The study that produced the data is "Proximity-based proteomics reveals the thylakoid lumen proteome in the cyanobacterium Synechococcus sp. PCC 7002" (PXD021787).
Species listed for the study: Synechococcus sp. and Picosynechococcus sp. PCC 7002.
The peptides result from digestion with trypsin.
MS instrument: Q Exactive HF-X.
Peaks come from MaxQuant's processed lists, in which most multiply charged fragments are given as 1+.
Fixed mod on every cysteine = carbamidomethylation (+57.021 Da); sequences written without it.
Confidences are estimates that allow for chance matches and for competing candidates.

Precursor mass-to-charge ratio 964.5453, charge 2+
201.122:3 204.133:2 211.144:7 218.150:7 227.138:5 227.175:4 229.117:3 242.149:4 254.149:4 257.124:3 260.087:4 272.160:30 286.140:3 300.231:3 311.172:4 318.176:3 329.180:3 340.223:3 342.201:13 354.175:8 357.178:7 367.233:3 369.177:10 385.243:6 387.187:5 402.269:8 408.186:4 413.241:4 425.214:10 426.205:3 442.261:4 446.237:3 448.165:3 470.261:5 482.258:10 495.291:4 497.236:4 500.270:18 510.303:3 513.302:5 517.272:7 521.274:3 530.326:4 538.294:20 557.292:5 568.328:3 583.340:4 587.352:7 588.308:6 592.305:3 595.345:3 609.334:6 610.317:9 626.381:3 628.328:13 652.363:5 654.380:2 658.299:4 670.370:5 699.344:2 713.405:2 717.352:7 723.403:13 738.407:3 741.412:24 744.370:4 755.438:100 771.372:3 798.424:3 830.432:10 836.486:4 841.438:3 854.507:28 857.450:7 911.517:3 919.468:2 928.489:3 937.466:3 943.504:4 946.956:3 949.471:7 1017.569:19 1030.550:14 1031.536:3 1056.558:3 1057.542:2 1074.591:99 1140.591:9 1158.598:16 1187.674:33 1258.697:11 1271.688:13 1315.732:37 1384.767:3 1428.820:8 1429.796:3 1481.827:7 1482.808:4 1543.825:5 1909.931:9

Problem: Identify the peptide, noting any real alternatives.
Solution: SALLDLGAIGYVPAGQAIAK
Match probability: 0.99

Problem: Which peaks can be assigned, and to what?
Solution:
mz,ion
201.122,y2-NH3
218.150,y2
227.175,int(LL)
229.117,int(LD)
242.149,int(LGA)
254.149,b3-H2O
257.124,int(AGQ)
272.160,b3
286.140,int(DLG)
342.201,int(LLD)
354.175,int(PAGQ)
357.178,int(DLGA)
367.233,b4-H2O
385.243,b4
402.269,y4
413.241,int(ALLD)
425.214,int(PAGQA)
482.258,b5-H2O
500.270,b5
513.302,y5-NH3
530.326,y5
538.294,int(PAGQAI)
587.352,y6
595.345,b6-H2O
652.363,b7-H2O
670.370,b7
723.403,b8-H2O
738.407,y8-NH3
741.412,b8
755.438,y8
836.486,b9-H2O
911.517,b10
1017.569,y10
1187.674,y12
1315.732,y14
1428.820,y15

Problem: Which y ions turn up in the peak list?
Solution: y2, y4, y5, y6, y8, y10, y12, y14 and y15.